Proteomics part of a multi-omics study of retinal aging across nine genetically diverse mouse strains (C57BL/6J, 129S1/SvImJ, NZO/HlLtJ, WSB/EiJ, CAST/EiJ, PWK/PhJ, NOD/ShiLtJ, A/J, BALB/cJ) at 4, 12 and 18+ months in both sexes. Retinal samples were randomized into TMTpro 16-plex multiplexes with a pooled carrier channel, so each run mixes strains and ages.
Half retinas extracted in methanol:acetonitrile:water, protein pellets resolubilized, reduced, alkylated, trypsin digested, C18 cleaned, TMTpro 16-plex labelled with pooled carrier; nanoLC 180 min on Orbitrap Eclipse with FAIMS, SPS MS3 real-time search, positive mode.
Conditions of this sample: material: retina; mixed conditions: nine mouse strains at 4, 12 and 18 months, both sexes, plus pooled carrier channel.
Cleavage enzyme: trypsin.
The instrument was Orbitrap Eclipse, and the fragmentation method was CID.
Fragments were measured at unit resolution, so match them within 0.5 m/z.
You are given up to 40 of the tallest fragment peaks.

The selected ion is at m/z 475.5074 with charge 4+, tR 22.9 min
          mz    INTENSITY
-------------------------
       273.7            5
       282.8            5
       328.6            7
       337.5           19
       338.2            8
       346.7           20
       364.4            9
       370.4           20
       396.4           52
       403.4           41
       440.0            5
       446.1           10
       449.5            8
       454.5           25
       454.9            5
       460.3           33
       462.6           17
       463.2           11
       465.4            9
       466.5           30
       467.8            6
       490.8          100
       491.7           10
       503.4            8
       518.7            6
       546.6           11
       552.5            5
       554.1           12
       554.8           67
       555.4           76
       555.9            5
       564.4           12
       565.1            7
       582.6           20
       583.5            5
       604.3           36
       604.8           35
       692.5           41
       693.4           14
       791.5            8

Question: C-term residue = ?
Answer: Arginine (R).

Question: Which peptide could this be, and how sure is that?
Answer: (+304.21)-GTTQVQGGTAEHRPR (confidence 99%)

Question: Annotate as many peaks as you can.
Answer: 370.4 (y10 3+); 403.4 (y11 3+); 446.1 (y12 3+); 462.6 (y8 2+); 463.2 (b2); 490.8 (y9 2+); 554.8 (y10 2+); 564.4 (b3); 604.3 (y11 2+); 692.5 (b4); 693.4 (b4 isotope); 791.5 (b5)